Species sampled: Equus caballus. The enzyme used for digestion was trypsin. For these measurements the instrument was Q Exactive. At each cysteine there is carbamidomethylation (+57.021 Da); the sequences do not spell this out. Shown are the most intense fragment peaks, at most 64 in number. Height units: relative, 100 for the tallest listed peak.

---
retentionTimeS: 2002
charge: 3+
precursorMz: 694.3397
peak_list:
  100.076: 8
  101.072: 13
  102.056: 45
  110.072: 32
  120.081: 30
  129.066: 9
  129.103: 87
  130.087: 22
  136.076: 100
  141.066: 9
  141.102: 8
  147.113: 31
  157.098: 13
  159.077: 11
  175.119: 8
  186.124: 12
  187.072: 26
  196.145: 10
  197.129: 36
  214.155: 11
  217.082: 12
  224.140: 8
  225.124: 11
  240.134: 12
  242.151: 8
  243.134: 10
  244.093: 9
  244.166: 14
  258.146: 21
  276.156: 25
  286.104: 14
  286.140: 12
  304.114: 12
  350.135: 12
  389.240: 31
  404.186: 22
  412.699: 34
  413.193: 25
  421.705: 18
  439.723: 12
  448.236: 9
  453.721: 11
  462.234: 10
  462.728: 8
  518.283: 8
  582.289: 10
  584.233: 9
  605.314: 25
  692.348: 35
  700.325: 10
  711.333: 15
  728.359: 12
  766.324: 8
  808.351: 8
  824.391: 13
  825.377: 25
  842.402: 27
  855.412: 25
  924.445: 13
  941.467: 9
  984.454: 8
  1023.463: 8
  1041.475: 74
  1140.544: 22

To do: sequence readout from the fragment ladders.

For precursor m/z 694.3397 and charge 3+: neutral mass 2079.997 Da.

From a start of water plus a proton (19.018), the y ions read from the C-terminal end:
y1 147.113: +128.095 = K
y2 276.156: +129.043 = E
y3 389.240: +113.084 = L/I
y4 518.283: +129.043 = E
y5 605.314: +87.031 = S
y6 692.348: +87.034 = S
y7 855.412: +163.064 = Y
y8 984.454: +129.042 = E
y9 1041.475: +57.021 = G
y10 1140.544: +99.069 = V
Delta (MH+ - last y): 940.46 = a gap of unknown composition

b series | from N-terminus | start H+ (1.007):
b2 242.151: +241.144 = a mass that would fit L/I + Q
b 728.359: +486.208 = a gap of unknown composition
b 842.402: +114.043 = N
b 941.467: +99.065 = V

Reading, N- to C-terminus: (241.144 Da)(486.208 Da)NVVGEYSSELEK (unresolved stretches are given as masses). L is written for L/I.

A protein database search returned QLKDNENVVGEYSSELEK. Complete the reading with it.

- QL: calculated 241.143, observed 241.144
- KDNE: calculated 486.207, observed 486.208
Peptide mass: 2079.996 Da (calculated).

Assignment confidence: confident, 99%
What each peak is: 147.113 = y1, 276.156 = y2, 389.240 = y3, 518.283 = y4, 605.314 = y5, 692.348 = y6, 855.412 = y7, 984.454 = y8, 1041.475 = y9, 1140.544 = y10, 242.151 = b2, 728.359 = b6, 842.402 = b7, 421.705 = b7^2+, 941.467 = b8, 129.103 = y1-18, 130.087 = y1-17, 258.146 = y2-18, 1023.463 = y9-18, 224.140 = b2-18, 225.124 = b2-17, 582.289 = b5-17, 711.333 = b6-17, 824.391 = b7-18, 825.377 = b7-17, 412.699 = b7-18^2+, 413.193 = b7-17^2+, 924.445 = b8-17, 462.234 = b8-18^2+, 462.728 = b8-17^2+, 101.072 = a1, 214.155 = a2, 157.098 = internal VG, 159.077 = internal GE-28, 187.072 = internal GE, 217.082 = internal SE, 243.134 = internal EL, 244.093 = internal NE, 286.104 = internal SSE-18, 286.140 = internal VGE, 304.114 = internal SSE, 350.135 = internal GEY, 102.056 = immonium E, 136.076 = immonium Y